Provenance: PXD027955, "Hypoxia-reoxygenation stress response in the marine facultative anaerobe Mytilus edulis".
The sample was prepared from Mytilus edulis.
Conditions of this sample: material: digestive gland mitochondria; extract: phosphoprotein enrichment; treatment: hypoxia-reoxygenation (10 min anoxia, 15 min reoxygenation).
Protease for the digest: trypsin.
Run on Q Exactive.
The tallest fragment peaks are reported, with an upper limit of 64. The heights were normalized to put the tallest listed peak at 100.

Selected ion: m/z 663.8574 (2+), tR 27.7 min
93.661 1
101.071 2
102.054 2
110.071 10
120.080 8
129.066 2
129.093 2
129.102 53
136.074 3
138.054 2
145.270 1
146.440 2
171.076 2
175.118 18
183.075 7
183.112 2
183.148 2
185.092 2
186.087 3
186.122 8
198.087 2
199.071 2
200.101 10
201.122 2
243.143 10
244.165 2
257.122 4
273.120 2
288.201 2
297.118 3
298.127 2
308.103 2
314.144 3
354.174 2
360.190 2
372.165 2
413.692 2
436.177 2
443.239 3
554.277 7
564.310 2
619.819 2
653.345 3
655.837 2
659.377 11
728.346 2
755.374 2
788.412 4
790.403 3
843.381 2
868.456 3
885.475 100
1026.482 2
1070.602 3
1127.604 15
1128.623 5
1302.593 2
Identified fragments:
175.118 y1 +R
288.201 y2 +L
659.377 y6
788.412 y7 +E
885.475 y8 +P
443.239 y8^2+
1070.602 y10 +GK
1127.604 y11 +G
564.310 y11^2+
200.101 b2 +AQ
257.122 b3 +G
314.144 b4 +G
868.456 y8-17
619.819 y12-17^2+
183.075 b2-17
297.118 b4-17
354.174 b8-18^2+
183.112 int. SL-18
186.087 int. QG
186.122 int. GK
201.122 int. SL
243.143 int. GGK
101.071 imm. Q
102.054 imm. E
Plausible peptides: {"AQGGKPEGSLNLR": "near certain, 99%"}
Explained intensity: 61% | Stretches of unproven order: A1-Q2, G8-N11